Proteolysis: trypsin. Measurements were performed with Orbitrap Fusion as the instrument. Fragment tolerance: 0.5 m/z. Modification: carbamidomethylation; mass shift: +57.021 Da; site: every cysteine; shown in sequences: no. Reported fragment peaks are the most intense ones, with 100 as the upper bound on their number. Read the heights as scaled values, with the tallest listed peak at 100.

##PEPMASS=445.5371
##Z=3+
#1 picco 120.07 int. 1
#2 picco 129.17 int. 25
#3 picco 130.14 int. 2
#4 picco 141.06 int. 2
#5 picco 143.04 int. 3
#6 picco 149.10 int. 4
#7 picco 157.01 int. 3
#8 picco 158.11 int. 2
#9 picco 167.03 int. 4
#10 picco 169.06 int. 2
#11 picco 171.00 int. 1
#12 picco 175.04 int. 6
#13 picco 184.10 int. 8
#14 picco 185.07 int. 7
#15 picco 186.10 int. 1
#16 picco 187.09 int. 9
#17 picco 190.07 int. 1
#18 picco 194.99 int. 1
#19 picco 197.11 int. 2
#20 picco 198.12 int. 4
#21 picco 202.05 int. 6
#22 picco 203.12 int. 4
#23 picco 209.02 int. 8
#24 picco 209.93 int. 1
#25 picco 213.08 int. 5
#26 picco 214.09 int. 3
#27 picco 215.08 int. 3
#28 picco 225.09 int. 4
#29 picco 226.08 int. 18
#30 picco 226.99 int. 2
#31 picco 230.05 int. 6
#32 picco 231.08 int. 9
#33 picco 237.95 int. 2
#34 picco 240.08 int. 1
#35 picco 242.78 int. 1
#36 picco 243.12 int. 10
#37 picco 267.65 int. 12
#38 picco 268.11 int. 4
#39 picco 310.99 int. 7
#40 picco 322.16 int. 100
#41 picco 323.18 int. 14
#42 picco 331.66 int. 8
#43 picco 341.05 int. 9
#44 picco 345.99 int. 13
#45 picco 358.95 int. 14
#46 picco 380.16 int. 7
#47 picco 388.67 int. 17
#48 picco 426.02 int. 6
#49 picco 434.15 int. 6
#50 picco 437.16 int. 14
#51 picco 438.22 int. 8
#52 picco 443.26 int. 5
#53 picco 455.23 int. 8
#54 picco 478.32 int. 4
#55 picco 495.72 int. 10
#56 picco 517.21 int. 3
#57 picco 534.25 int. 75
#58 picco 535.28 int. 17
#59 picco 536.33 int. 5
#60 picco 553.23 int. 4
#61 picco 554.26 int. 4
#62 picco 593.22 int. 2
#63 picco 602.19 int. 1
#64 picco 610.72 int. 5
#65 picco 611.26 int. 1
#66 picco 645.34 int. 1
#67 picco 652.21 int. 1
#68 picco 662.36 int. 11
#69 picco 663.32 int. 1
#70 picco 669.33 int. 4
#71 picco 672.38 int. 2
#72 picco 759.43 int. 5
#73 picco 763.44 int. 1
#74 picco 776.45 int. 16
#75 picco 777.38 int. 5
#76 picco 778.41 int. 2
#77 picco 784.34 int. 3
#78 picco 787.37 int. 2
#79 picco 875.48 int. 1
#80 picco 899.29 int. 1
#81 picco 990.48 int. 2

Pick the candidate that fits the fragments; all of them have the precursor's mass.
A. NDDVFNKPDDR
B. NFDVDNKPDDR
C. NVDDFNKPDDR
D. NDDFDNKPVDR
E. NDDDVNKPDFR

E, i.e. NDDDVNKPDFR. Matched b and y ion counts: 7 for A, 3 for B, 4 for C, 7 for D and 16 for E.

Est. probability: 0.99
Matched peaks: 175.04 is y1 | 202.05 is a2 | 213.08 is b2-NH3 | 230.05 is b2 | 267.65 is y4^2 | 322.16 is y2 | 331.66 is y5^2 | 388.67 is y6^2 | 437.16 is y3 | 495.72 is y8^2 | 517.21 is y4-NH3 | 534.25 is y4 | 535.28 is y4 isotope | 553.23 is y9^2 | 610.72 is y10^2 | 662.36 is y5 | 663.32 is y5 isotope | 776.45 is y6 | 777.38 is y6 isotope | 784.34 is b7-NH3 | 875.48 is y7 | 990.48 is y8